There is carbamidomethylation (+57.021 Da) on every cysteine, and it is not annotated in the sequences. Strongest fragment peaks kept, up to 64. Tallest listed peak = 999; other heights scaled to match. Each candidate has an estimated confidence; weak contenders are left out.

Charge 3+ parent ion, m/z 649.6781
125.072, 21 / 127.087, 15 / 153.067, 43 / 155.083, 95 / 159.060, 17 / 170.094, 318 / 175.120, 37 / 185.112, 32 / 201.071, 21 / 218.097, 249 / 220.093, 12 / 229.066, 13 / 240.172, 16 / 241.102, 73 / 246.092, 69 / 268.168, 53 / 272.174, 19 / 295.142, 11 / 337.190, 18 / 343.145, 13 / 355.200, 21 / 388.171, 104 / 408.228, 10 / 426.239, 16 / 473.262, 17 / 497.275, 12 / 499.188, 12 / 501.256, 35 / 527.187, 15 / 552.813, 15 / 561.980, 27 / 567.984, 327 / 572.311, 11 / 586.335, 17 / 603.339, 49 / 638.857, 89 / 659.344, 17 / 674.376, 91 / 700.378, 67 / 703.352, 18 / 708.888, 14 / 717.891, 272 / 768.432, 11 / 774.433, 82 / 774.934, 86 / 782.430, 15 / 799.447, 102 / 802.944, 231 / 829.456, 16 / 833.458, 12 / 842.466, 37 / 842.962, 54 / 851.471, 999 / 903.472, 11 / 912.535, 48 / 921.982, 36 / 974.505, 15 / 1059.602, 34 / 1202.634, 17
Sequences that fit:
* NMPGLSAATLASLGGTSSRR, probability 0.99
Molecular formula: C79H139N27O28S; Precursor mass error: +6.2 ppm; Source protein: Leucine-rich repeat flightless-interacting protein 1 (LRRFIP1, Q32MZ4); Taxon: Homo sapiens; Observed mass: 1946.012 Da
Labelled peaks: int PG-CO at 127.087, int PG at 155.083, y1 at 175.120, a2 at 218.097, b2-NH3 at 229.066, b2 at 246.092, int PGL at 268.168, b3 at 343.145, int PGLS at 355.200, y8-H2O++ at 408.228, int PGLSA at 426.239, int PGLSAA at 497.275, y11++ at 552.813, y18+++ at 567.984, y12++ at 603.339, y13++ at 638.857, y14++ at 674.376, y7-NH3 at 703.352, y15-H2O++ at 708.888, y15++ at 717.891, y16++ at 774.433, y16++ M+1 at 774.934, y17++ at 802.944, y8 at 833.458, y18-H2O++ at 842.466, y18-NH3++ at 842.962, y18++ at 851.471, y9-NH3 at 903.472, y10-NH3 at 974.505

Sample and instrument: Taxonomy: Homo sapiens. The peptides come from proteins digested with trypsin. Fragmented by HCD.